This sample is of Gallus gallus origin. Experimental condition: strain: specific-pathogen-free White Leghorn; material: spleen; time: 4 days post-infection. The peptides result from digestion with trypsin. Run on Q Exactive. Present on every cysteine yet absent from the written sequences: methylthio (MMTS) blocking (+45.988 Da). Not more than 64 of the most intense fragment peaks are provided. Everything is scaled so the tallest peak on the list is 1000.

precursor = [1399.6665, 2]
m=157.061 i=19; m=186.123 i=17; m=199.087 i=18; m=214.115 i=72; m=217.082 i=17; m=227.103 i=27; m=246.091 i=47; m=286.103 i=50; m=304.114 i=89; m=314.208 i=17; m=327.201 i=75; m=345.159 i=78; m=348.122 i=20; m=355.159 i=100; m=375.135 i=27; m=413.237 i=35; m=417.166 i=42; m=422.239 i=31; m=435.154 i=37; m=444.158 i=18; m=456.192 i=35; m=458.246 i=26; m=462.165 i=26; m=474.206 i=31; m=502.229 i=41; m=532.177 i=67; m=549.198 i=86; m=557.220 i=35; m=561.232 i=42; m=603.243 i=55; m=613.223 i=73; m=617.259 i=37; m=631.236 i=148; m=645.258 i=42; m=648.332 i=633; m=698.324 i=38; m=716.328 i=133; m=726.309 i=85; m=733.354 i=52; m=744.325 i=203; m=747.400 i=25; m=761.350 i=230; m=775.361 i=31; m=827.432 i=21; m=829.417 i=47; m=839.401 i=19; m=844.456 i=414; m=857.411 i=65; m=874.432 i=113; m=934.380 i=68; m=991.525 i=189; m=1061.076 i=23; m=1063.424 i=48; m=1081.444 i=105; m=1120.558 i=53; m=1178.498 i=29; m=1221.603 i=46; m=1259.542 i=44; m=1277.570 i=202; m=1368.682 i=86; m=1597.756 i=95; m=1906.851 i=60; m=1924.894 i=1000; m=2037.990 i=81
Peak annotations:
157.061: b2-H2O+
217.082: internal SE
227.103: internal PE
246.091: internal MN
286.103: b3-H2O+
304.114: b3+
327.201: internal NVL
345.159: internal MNV
348.122: internal SEM
355.159: internal PEQ
375.135: internal EMN
422.239: y3+
435.154: b4+
458.246: internal MNVL
462.165: internal SEMN
502.229: internal PEQF
532.177: b5-NH3+
549.198: b5+
557.220: internal PTEGGD
631.236: b6-NH3+
648.332: y5+
733.354: y12-H2O++
744.325: b7-NH3+
747.400: y6+
761.350: b7+
827.432: y7-NH3+
844.456: y7+
857.411: b8-NH3+
874.432: b8+
991.525: y8+
1120.558: y9+
1221.603: y10+
1368.682: y11+
1597.756: y14+
1924.894: y17+
2037.990: y18+
ID: SSEMNVLIPTEGGDFTEFPVPEQFK (prob. 0.99)
Theoretical neutral mass: 2797.3157 Da
Matched intensity: 75%
Backbone bonds with an ion: 14 of 24
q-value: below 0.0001
Measured neutral mass: 2797.318 Da
Order not shown by the fragments: S1-E3, V6-L7, P9-E11, G12-D14, P21-E22, Q23-K25